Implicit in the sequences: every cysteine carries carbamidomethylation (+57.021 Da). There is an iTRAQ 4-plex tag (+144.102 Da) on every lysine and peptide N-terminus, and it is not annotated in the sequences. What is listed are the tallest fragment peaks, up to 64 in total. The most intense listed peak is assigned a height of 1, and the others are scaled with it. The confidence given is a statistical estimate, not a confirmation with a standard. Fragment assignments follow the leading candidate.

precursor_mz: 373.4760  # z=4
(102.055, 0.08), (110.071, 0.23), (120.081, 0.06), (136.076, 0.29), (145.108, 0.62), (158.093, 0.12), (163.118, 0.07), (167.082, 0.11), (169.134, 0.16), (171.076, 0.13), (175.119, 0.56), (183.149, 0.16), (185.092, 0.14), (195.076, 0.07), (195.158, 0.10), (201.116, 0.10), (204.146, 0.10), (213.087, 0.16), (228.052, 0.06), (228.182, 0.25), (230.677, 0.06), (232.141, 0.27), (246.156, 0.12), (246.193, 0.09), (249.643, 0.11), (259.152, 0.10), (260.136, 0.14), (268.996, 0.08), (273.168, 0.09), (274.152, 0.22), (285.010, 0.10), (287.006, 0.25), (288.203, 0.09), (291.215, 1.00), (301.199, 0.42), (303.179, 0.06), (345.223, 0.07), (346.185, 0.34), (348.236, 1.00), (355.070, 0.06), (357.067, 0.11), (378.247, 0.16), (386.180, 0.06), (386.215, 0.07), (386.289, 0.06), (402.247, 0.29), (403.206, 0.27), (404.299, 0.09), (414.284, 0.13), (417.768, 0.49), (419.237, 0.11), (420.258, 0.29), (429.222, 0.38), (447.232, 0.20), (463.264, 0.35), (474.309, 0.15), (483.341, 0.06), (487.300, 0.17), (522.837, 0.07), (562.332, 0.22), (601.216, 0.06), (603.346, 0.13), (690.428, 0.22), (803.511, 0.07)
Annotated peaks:
* 145.108 = tag ion
* 204.146 = a1
* 232.141 = b1
* 291.215 = y1
* 346.185 = b2
* 348.236 = y2
* 417.768 = y5^2
* 419.237 = a3
* 429.222 = b3-18
* 447.232 = b3
* 463.264 = y3
* 474.309 = y6^2
* 483.341 = int PIK
* 487.300 = int KVD
* 522.837 = y7^2
* 562.332 = y4
Sequence: SNTPIKVDGK
Confidence: near certain
Other candidates: n/a
Modified residues: only the fixed ones
Chemical formula: C57[13C]9H115N16[15N]3O19
Intensity explained: 44%
Residues the ladder does not order: none

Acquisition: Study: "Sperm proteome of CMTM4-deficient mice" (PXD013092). The sample derives from Mus musculus. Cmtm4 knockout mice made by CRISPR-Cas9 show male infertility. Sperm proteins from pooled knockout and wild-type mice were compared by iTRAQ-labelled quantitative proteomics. Sample conditions: material: sperm; itraq mix: Cmtm4 knockout and wild type. Digest: trypsin. The experiment used Q Exactive as its mass spectrometer.